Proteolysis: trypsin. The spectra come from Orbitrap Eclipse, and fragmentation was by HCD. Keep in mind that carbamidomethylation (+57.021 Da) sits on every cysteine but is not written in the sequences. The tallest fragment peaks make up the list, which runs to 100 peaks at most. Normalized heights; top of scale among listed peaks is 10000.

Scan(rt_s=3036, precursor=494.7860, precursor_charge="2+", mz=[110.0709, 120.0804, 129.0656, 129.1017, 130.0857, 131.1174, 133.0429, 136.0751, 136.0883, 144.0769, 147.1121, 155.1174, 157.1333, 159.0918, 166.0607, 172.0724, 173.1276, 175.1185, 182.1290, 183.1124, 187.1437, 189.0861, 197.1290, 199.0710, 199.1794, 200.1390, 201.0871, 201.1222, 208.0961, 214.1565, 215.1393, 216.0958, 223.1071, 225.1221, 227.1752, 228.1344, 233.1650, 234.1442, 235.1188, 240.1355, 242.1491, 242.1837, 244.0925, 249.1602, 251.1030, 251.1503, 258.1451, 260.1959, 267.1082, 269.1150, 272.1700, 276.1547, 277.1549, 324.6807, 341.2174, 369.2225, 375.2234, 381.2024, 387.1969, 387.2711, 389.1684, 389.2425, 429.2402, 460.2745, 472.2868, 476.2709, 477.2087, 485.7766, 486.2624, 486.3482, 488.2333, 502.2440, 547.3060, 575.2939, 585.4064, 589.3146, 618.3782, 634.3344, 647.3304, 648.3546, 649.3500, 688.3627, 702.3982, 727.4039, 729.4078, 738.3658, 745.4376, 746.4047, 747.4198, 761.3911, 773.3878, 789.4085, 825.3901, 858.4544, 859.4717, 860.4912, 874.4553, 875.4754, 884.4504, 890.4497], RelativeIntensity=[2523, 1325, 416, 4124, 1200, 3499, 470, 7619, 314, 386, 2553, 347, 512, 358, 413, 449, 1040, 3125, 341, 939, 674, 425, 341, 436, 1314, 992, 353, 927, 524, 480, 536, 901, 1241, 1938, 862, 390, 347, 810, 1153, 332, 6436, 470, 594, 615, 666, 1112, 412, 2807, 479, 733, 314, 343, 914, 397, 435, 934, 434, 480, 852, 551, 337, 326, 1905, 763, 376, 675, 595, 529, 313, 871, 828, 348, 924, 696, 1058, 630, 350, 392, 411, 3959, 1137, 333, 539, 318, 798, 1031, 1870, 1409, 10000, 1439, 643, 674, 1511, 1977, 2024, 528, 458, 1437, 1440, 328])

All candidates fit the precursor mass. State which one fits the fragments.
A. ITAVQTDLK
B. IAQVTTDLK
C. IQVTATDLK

C; IQVTATDLK.

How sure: 99%
Peak assignments: y1 at 147.1121, y2 at 260.1959, y3 at 375.2234, y4 at 476.2709, y5 at 547.3060, y6 at 648.3546, y6(2+) at 324.6807, y7 at 747.4198, y8 at 875.4754, b2 at 242.1491, b3 at 341.2174, y1-H2O at 129.1017, y1-NH3 at 130.0857, y2-H2O at 242.1837, y7-H2O at 729.4078, y8-NH3 at 858.4544, y8-H2O(2+) at 429.2402, b2-NH3 at 225.1221, a2 at 214.1565, precursor-H2O(2+) at 485.7766, int. TATD at 389.1684